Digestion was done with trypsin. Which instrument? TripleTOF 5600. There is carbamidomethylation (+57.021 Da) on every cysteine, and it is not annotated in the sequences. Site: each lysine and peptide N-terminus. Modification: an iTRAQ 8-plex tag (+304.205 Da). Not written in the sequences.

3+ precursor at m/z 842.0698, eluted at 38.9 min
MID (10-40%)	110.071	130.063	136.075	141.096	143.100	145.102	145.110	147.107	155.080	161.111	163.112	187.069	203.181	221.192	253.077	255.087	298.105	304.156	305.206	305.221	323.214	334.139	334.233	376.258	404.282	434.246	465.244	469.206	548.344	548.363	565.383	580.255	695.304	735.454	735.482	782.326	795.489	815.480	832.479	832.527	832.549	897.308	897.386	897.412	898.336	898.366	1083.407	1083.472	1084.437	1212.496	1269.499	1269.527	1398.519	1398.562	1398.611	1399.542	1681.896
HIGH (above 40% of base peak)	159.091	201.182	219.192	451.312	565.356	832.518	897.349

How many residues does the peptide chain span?
Number of residues: 16.

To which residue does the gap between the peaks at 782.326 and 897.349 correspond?
Taking the difference yields 115.023, in agreement with aspartate (D), residue mass 115.027.

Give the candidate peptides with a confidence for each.
CDDSDWEGEFFPGINK (0.99)

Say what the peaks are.
897.349: b_5
832.518: y_5
451.312: y_1
159.091: imm W
565.356: y_2
1212.496: b_7
695.304: b_3
735.454: y_4
465.244: b_1
1398.562: b_9
548.344: y_2-NH3
782.326: b_4
1269.499: b_8
334.139: GEF internal
815.480: y_5-NH3